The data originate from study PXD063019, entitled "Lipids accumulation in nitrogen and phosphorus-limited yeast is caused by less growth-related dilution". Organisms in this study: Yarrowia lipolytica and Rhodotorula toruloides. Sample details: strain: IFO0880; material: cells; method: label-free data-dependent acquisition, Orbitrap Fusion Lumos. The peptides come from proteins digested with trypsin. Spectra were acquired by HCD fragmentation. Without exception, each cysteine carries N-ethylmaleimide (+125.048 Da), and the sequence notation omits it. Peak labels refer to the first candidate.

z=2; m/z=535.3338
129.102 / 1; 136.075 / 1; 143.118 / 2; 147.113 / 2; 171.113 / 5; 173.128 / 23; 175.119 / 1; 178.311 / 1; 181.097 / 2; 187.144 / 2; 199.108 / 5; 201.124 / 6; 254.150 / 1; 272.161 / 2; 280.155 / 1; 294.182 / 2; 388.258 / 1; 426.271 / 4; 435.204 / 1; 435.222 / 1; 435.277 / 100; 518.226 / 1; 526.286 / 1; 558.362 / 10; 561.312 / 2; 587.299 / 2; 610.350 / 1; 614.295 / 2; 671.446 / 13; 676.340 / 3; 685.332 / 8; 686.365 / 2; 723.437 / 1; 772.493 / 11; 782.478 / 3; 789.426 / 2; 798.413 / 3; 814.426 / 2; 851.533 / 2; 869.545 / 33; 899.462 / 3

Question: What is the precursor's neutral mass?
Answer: A neutral mass of 1068.653 Da follows from (m/z − 1.00728) × 2.

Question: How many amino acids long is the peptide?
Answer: 11 residues in total.

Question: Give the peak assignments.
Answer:
y1 +K 147.113
y4 +GAL 388.258
y6 +GL 558.362
y7 +I 671.446
y8 +T 772.493
y9 +P 869.545
y9++ 435.277
b2 +SL 201.124
y1-H2O 129.102
y9-H2O 851.533
y9-H2O++ 426.271
a2 173.128
internal IG-CO 143.118
internal IG 171.113
internal PT-H2O 181.097
internal PT 199.108
internal TIG-H2O 254.150
internal TIG 272.161

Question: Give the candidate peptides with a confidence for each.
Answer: {"SLPTIGLGALK": 0.99}

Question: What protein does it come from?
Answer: Protein transporter SEC24 (Rt10032_c03g1650, A0A511KB81, Rhodotorula toruloides), residues 563 to 573; number of other genes with the same peptide: 2.